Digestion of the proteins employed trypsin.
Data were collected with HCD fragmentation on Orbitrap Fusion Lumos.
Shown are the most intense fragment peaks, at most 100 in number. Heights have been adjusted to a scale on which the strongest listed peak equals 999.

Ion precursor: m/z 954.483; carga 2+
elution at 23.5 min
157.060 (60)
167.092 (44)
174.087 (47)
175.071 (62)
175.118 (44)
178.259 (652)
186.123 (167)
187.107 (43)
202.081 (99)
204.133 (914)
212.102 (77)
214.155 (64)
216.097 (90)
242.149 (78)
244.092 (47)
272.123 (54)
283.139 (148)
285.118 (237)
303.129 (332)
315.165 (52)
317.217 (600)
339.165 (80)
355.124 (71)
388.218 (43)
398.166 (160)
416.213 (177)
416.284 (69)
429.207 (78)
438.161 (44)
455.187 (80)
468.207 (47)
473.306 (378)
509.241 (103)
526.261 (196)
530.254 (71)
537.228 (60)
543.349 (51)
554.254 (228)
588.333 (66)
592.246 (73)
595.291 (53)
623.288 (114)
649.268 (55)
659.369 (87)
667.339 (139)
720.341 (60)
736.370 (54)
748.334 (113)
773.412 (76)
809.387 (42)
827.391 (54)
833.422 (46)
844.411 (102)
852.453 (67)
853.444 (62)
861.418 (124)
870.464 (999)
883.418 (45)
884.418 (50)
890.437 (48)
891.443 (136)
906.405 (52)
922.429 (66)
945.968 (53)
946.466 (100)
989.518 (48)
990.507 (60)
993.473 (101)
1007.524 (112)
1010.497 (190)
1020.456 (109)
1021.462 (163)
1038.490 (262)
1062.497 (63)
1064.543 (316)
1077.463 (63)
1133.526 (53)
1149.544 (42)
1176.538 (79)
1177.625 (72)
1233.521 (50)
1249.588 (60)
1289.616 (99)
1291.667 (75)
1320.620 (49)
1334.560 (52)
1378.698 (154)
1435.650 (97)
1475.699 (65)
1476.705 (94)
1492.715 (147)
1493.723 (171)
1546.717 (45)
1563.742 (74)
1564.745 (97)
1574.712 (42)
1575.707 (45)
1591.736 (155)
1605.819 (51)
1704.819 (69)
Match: SSQLNSNLGHPNADGVIGK (0.99)
Modified residues: none
Calculated mass: 1906.9497 Da
Neutral mass: 1906.951 Da
Residues whose order the peaks leave open: G18-K19
Annotated peaks: 157.06 b2-18 | 174.09 internal NS-28 | 175.07 b2 | 186.12 y2-18 | 187.11 y2-17 | 202.08 internal NS | 204.13 y2 | 212.10 internal PN | 214.16 internal QL-28 | 216.10 internal SQ | 242.15 internal QL | 244.09 internal ADG | 272.12 internal DGV | 283.14 internal PNA | 285.12 b3-18 | 303.13 b3 | 315.17 internal LNS | 317.22 y3 | 388.22 a4 | 398.17 internal PNAD | 416.21 b4 | 416.28 y4 | 429.21 internal LNSN | 455.19 internal PNADG | 473.31 y5 | 530.25 b5 | 554.25 internal PNADGV | 588.33 y6 | 659.37 y7 | 773.41 y8 | 827.39 b8-17 | 844.41 b8 | 852.45 y9-18 | 853.44 y9-17 | 870.46 y9 | 883.42 b9-18 | 884.42 b9-18+i | 945.97 precursor-17(2+) | 946.47 precursor-17(2+)+i | 989.52 y10-18 | 1007.52 y10 | 1010.50 a10 | 1021.46 b10-17 | 1038.49 b10 | 1064.54 y11 | 1177.63 y12 | 1249.59 b12 | 1291.67 y13 | 1320.62 b13 | 1378.70 y14 | 1435.65 b14 | 1563.74 a16 | 1564.75 a16+i | 1574.71 b16-17 | 1575.71 b16-17+i | 1591.74 b16 | 1605.82 y16 | 1704.82 b17